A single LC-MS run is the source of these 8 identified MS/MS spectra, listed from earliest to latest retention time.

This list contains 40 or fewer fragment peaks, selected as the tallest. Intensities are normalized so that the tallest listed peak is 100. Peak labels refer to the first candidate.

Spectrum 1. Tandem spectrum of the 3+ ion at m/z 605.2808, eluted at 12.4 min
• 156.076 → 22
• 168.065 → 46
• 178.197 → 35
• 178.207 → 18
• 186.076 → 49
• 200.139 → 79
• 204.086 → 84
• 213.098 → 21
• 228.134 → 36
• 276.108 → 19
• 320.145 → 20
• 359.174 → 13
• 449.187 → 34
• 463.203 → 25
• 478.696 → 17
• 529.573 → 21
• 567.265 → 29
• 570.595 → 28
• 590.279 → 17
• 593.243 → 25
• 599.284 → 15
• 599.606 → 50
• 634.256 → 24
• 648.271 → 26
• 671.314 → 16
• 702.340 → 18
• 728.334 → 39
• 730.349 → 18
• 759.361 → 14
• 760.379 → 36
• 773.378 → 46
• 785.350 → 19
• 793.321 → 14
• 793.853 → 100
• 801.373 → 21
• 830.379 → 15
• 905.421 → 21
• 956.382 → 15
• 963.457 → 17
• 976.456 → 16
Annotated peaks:
| m/z | ion |
|---|---|
| 156.076 | y1 +H |
| 213.098 | y2 +G |
| 593.243 | y5 +HQD |
| 793.321 | y7 +AE |
| 956.382 | y8 +Y |
| 478.696 | y8^2 |
| 671.314 | y11^2 +KEK |
| 728.334 | y12^2 +N |
| 793.853 | y13^2 +M |
| 529.573 | y13^3 |
| 567.265 | y14^3 +L |
| 228.134 | b2 +NL |
| 359.174 | b3 +M |
| 730.349 | b6 +NKE |
| 801.373 | b13^2 |
| 200.139 | a2 |
| 599.606 | precursor-NH3^3 |
Candidate sequences:
1. NLMNKEKYAEHQDGH: confident

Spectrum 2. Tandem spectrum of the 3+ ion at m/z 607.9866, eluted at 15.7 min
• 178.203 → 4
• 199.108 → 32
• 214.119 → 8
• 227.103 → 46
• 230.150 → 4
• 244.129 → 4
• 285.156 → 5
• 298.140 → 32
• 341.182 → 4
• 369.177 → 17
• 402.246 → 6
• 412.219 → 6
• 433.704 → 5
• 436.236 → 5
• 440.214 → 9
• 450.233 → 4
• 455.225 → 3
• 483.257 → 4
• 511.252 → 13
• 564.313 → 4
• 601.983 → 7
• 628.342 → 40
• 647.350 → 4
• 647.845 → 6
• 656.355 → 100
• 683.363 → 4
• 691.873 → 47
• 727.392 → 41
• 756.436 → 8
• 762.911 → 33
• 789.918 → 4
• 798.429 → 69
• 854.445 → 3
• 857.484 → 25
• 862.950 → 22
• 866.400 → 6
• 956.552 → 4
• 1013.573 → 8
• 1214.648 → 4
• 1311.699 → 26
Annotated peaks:
| m/z | ion |
|---|---|
| 402.246 | y4 |
| 628.342 | y6 +PE |
| 756.436 | y7 +K |
| 857.484 | y8 +T |
| 956.552 | y9 +V |
| 1013.573 | y10 +G |
| 564.313 | y11^2 +N |
| 1214.648 | y12 +S |
| 1311.699 | y13 +P |
| 656.355 | y13^2 |
| 691.873 | y14^2 +A |
| 727.392 | y15^2 +A |
| 762.911 | y16^2 +A |
| 798.429 | y17^2 +A |
| 862.950 | y18^2 +E |
| 227.103 | b2 +PE |
| 298.140 | b3 +A |
| 369.177 | b4 +A |
| 440.214 | b5 +A |
| 511.252 | b6 +A |
| 866.400 | b10 |
| 647.350 | y13-H2O^2 |
| 647.845 | y13-NH3^2 |
| 683.363 | y14-NH3^2 |
| 789.918 | y17-NH3^2 |
| 854.445 | y18-NH3^2 |
| 199.108 | a2 |
| 341.182 | a4 |
| 412.219 | a5 |
| 483.257 | a6 |
| 601.983 | precursor-H2O^3 |
| 214.119 | internal AAA |
| 230.150 | internal TK |
| 285.156 | internal AAAA |
| 455.225 | internal PSNGV |
Candidate sequences:
1. PEAAAAPSNGVTKPEAGVR: confident

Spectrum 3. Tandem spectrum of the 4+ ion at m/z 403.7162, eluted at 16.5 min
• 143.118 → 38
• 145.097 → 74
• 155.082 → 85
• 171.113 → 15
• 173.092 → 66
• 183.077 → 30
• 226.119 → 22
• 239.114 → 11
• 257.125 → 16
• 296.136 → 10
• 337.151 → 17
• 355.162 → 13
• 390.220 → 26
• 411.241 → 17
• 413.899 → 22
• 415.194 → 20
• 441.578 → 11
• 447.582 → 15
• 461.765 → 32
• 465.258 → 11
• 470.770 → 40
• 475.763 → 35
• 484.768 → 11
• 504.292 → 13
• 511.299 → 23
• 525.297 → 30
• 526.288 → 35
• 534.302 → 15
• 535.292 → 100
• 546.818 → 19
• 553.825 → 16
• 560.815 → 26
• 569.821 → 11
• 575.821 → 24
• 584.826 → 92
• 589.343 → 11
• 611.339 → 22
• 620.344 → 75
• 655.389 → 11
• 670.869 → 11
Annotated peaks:
| m/z | ion |
|---|---|
| 257.125 | y2 +HT |
| 415.194 | y4 +TG |
| 470.770 | y9^2 |
| 535.292 | y10^2 +E |
| 584.826 | y11^2 +V |
| 390.220 | y11^3 |
| 620.344 | y12^2 +A |
| 413.899 | y12^3 |
| 670.869 | y13^2 +T |
| 447.582 | y13^3 |
| 239.114 | y2-H2O |
| 296.136 | y3-H2O |
| 461.765 | y9-H2O^2 |
| 526.288 | y10-H2O^2 |
| 575.821 | y11-H2O^2 |
| 611.339 | y12-H2O^2 |
| 183.077 | b2-H2O |
| 355.162 | b4-H2O |
| 173.092 | a2 |
| 143.118 | internal AV-CO |
| 171.113 | internal AV |
Candidate sequences:
1. EAATAVEARKAVTGHT: probable

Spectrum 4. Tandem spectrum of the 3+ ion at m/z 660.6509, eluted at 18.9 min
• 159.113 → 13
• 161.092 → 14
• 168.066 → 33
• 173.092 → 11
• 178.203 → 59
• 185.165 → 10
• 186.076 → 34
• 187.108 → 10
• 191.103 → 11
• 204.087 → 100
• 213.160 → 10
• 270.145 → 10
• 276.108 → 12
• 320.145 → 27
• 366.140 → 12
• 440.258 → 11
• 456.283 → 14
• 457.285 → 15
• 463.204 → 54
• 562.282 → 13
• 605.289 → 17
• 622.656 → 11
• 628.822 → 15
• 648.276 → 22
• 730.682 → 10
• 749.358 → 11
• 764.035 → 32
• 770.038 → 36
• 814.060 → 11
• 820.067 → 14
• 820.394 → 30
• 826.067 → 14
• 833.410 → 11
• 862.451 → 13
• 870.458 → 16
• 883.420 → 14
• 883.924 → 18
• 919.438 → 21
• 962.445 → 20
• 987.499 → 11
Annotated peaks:
| m/z | ion |
|---|---|
| 605.289 | y5 |
| 833.410 | y7 +EV |
| 962.445 | y8 +E |
| 187.108 | b2 +SV |
| 919.438 | b9 |
| 270.145 | b3-H2O |
| 159.113 | a2 |
Candidate sequences:
1. SVTEKSSEAVEEVNNKTE: probable

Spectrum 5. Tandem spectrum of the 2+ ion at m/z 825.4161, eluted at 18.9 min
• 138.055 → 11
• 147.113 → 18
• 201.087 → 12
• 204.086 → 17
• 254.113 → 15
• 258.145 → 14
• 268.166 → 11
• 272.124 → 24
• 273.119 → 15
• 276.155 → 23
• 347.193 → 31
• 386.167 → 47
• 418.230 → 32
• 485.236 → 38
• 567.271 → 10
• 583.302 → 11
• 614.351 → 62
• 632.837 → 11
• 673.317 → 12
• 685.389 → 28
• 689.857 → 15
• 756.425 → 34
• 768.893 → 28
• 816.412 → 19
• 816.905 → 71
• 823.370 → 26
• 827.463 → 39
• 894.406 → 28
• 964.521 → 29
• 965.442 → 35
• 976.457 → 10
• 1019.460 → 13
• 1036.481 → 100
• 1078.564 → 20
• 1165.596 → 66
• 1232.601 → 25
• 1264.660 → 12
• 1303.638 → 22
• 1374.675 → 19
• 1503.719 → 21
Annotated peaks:
| m/z | ion |
|---|---|
| 147.113 | y1 +K |
| 276.155 | y2 +E |
| 347.193 | y3 +A |
| 418.230 | y4 +A |
| 614.351 | y6 +PV |
| 685.389 | y7 +A |
| 756.425 | y8 +A |
| 827.463 | y9 +A |
| 964.521 | y10 +H |
| 1078.564 | y11 +N |
| 1165.596 | y12 +S |
| 583.302 | y12^2 |
| 1264.660 | y13 +V |
| 632.837 | y13^2 |
| 689.857 | y14^2 +N |
| 768.893 | y16^2 +SA |
| 201.087 | b2 +(ac)-AS |
| 272.124 | b3 +A |
| 386.167 | b4 +N |
| 485.236 | b5 +V |
| 823.370 | b8 +SNH |
| 894.406 | b9 +A |
| 965.442 | b10 +A |
| 1036.481 | b11 +A |
| 567.271 | b12^2 +P |
| 1232.601 | b13 +V |
| 1303.638 | b14 +A |
| 1374.675 | b15 +A |
| 1503.719 | b16 +E |
| 258.145 | y2-H2O |
| 254.113 | b3-H2O |
| 1019.460 | b11-NH3 |
| 816.412 | precursor-H2O^2 |
| 816.905 | precursor-NH3^2 |
| 268.166 | internal APV |
| 273.119 | internal SAN |
Candidate sequences:
1. (ac)-ASANVSNHAAAPVAAEK: confident

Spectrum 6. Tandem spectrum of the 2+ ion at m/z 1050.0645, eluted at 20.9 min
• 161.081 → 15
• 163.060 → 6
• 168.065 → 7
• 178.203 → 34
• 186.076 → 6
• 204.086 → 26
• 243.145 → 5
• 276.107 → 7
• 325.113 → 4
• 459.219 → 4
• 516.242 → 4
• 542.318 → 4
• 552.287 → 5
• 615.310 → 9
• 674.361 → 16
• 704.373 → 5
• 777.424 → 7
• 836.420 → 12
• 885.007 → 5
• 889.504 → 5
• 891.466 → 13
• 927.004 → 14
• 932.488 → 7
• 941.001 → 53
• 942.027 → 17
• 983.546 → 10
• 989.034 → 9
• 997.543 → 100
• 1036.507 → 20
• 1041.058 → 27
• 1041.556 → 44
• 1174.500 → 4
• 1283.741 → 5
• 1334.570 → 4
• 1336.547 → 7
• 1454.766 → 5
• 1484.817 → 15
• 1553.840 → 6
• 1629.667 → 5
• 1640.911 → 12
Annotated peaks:
| m/z | ion |
|---|---|
| 1283.741 | y13 |
| 1484.817 | y16 +GGS |
| 1640.911 | y18 +GV |
| 885.007 | y19^2 +K |
| 942.027 | y20^2 +N |
| 459.219 | b4 |
| 516.242 | b5 +G |
| 615.310 | b6 +V |
| 1454.766 | b15 |
| 1553.840 | b16 +V |
| 777.424 | b16^2 |
| 891.466 | b19^2 +GGN |
| 941.001 | b20^2 +V |
| 997.543 | b21^2 +I |
| 932.488 | b20-NH3^2 |
| 989.034 | b21-NH3^2 |
| 1041.058 | precursor-H2O^2 |
| 1041.556 | precursor-NH3^2 |
| 243.145 | internal NK |
Candidate sequences:
1. SENKGVGGSGPRVTKVGGNVIS: confident

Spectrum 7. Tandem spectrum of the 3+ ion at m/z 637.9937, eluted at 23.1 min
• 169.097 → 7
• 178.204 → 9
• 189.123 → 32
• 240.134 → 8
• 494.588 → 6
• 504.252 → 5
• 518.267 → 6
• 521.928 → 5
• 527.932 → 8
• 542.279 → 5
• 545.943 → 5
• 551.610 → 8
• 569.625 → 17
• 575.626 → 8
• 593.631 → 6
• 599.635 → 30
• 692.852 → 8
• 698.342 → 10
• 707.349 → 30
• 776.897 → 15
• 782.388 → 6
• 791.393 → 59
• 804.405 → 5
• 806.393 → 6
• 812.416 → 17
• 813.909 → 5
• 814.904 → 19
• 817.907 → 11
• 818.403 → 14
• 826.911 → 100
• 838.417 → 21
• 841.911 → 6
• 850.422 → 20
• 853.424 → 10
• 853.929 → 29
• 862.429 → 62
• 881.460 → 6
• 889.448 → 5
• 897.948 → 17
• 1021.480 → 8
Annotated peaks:
| m/z | ion |
|---|---|
| 189.123 | y2 +AV |
| 881.460 | b8 |
| 707.349 | b13^2 |
| 791.393 | b15^2 +PA |
| 826.911 | b16^2 +A |
| 862.429 | b17^2 +A |
| 897.948 | b18^2 +A |
| 698.342 | b13-H2O^2 |
| 782.388 | b15-H2O^2 |
| 817.907 | b16-H2O^2 |
| 818.403 | b16-NH3^2 |
| 853.424 | b17-H2O^2 |
| 169.097 | internal PA |
| 240.134 | internal PAA |
Candidate sequences:
1. PGDRNVKNPNYGTPAAAAV: probable

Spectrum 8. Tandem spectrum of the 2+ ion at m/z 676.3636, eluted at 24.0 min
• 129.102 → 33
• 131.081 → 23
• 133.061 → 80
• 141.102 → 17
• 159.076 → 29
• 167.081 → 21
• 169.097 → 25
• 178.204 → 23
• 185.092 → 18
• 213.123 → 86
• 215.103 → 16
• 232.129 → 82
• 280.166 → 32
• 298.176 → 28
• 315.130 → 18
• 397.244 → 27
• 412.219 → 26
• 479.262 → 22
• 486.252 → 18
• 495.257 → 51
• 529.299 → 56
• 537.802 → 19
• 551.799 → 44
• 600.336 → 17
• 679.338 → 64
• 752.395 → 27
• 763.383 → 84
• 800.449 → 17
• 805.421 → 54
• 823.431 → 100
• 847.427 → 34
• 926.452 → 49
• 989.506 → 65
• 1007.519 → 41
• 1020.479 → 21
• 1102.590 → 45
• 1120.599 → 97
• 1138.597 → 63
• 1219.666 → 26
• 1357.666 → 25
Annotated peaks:
| m/z | ion |
|---|---|
| 133.061 | y1 +N |
| 232.129 | y2 +V |
| 529.299 | y5 +PSI |
| 600.336 | y6 +A |
| 752.395 | b8 |
| 823.431 | b9 +A |
| 412.219 | b9^2 |
| 1007.519 | b11 +PS |
| 1120.599 | b12 +I |
| 1219.666 | b13 +V |
| 215.103 | y2-NH3 |
| 495.257 | b5-H2O |
| 805.421 | b9-H2O |
| 989.506 | b11-H2O |
| 1102.590 | b12-H2O |
| 551.799 | b12-H2O^2 |
| 141.102 | internal PA-CO |
| 167.081 | internal PS-H2O |
| 169.097 | internal PA |
| 185.092 | internal PS |
| 280.166 | internal PSI-H2O |
| 298.176 | internal PSI |
| 397.244 | internal PSIV |
| 479.262 | internal PAPAAA |
Candidate sequences:
1. ESKPAPAAAPSIVN: probable

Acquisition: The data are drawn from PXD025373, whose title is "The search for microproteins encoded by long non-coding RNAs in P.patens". Taxonomy: Physcomitrium patens. Sample details: material: gametophore; extract: endogenous peptides. Protease treatment was omitted before the peptides were measured. Data were collected with HCD fragmentation on Q Exactive HF.